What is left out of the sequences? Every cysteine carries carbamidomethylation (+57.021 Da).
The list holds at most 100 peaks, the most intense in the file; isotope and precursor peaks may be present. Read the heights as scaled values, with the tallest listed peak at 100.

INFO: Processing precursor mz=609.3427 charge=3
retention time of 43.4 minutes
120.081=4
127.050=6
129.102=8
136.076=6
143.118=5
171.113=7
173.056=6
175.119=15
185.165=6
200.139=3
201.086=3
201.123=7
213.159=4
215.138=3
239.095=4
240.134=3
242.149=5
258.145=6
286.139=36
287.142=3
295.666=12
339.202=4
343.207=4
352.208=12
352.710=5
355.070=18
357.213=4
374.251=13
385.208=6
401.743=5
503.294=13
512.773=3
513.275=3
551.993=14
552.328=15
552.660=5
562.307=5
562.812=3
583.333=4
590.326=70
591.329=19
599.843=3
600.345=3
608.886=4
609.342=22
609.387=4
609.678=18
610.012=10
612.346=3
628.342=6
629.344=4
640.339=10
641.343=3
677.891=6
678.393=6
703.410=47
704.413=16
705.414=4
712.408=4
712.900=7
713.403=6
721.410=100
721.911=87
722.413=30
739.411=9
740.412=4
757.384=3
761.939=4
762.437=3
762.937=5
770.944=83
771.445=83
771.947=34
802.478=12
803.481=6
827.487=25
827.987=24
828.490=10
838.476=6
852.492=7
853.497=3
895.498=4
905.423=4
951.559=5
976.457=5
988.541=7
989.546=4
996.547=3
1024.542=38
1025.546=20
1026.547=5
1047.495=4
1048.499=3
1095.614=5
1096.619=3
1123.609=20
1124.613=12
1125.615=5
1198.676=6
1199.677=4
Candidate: GDLVSRPIGEVLSEAKR
Est. probability: 0.99
Elemental formula: C78H136N24O26
Precursor error: +0.3 ppm
Explained intensity: 89%
Bonds covered: 13 of 16
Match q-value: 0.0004
From protein: Ribosomal protein uS12 methylthiotransferase RimO (rimO, P0AEI5)
Ions assigned: 143.118 internal IG-CO, 171.113 internal IG, 173.056 b2+, 175.119 y1+, 185.165 internal LV-CO, 200.139 internal AK, 201.086 internal EA, 201.123 internal LS, 213.159 internal LV, 258.145 a3+, 286.139 b3+, 287.142 b3+ 13C, 295.666 y5++, 343.207 y6-H2O++, 352.208 y6++, 352.710 y6++ 13C, 357.213 a4+, 374.251 y3+, 385.208 b4+, 401.743 y7++, 503.294 y4+, 512.773 b10++, 513.275 b10++ 13C, 551.993 y15+++, 552.328 y15+++ 13C, 552.660 y15+++ 13C2, 562.307 b11++, 562.812 b11++ 13C, 590.326 y5+, 591.329 y5+ 13C, 599.843 y11++, 600.345 a6+, 609.342 p+++, 609.678 p+++ 13C, 610.012 p+++ 13C2, 628.342 b6+, 629.344 b6+ 13C, 677.891 y12++, 678.393 y12++ 13C, 703.410 y6+, 704.413 y6+ 13C, 705.414 y6+ 13C2, 712.408 y13-H2O++, 712.900 y13-NH3++, 713.403 y13-NH3++ 13C, 721.410 y13++, 721.911 y13++ 13C, 722.413 y13++ 13C2, 761.939 y14-H2O++, 762.437 y14-H2O++ 13C, 762.937 y14-H2O++ 13C2, 770.944 y14++, 771.445 y14++ 13C, 771.947 y14++ 13C2, 802.478 y7+, 803.481 y7+ 13C, 827.487 y15++, 827.987 y15++ 13C, 828.490 y15++ 13C2, 838.476 b8+, 895.498 b9+, 988.541 y9+, 989.546 y9+ 13C, 996.547 a10+, 1024.542 b10+, 1025.546 b10+ 13C, 1026.547 b10+ 13C2, 1095.614 a11+, 1096.619 a11+ 13C, 1123.609 b11+, 1124.613 b11+ 13C, 1125.615 b11+ 13C2, 1198.676 y11+, 1199.677 y11+ 13C

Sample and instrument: The sample analysed here came from Escherichia coli. Photo-leucine labelled E. coli UV-crosslinked in cells; membrane enrichment, SDS-PAGE in-gel trypsin digestion, SCX then SEC fractionation; C18 nanoLC on Orbitrap Fusion Lumos, DDA, decision-tree HCD, Orbitrap MS2. Sample conditions: run type: fraction series; strain: K12; material: cells; treatment: photo-leucine labelling and in-cell UV crosslinking; dose: 0.75 mM photo-leucine; time: 22 h growth; medium: M9 minimal medium with 0.2% glucose; extract: membrane fraction, crosslinked peptides enriched by SCX and SEC; fraction: SCX20_SEC10. Digested with trypsin. Acquired on Orbitrap Fusion Lumos.